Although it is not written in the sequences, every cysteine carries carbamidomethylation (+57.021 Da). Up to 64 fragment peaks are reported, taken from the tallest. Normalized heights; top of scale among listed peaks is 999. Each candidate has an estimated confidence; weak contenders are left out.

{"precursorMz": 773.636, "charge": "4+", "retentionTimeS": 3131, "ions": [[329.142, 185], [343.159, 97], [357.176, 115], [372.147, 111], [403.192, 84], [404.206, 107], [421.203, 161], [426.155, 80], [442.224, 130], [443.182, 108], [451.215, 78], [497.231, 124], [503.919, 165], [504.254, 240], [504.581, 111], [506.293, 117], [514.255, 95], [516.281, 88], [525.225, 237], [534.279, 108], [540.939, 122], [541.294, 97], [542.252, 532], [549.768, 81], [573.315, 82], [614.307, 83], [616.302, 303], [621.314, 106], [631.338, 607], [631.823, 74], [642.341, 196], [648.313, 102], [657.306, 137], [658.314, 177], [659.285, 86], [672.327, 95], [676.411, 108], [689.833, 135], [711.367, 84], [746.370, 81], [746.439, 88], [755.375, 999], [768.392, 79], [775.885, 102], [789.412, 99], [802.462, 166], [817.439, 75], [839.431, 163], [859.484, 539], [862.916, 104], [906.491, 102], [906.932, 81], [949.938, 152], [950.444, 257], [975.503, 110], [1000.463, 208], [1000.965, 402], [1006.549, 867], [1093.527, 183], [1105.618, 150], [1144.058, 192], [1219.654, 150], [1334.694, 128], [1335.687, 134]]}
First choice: GLYSLSSVVSVTSSSQPVTCNVAHPATNTK (90%)
Modified residues: only the fixed ones
Intensity explained: 43%
Cleavages seen: 12 of 29
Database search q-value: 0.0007
Observed mass: 3090.515 Da
Termini: one end was not made by the enzyme
What each peak is: y5 (534.279), y6 (631.338), y7 (768.392), y8 (839.431), y12^2 (657.306), y14^2 (755.375), y14^3 (503.919), y16^2 (862.916), y18^2 (949.938), y19^2 (1000.463), y21^2 (1093.527), b4 (421.203), b6 (621.314), b9 (906.491), y6-NH3 (614.307), y12-H2O^2 (648.313), y14-H2O^2 (746.370), b4-H2O (403.192), b5-H2O (516.281), b8-H2O (789.412), b10-H2O (975.503), internal-YSLS (451.215), y14^3 M+1 (504.254), y18^2 M+1 (950.444), y19^2 M+1 (1000.965)

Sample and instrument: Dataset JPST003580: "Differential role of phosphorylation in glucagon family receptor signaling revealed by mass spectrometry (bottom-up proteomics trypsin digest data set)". Origin (species): Homo sapiens. Recorded for this sample: strain: FreeStyle 293-F; material: cells; treatment: vehicle (DMSO); time: 10 min. The proteins underwent trypsin digestion.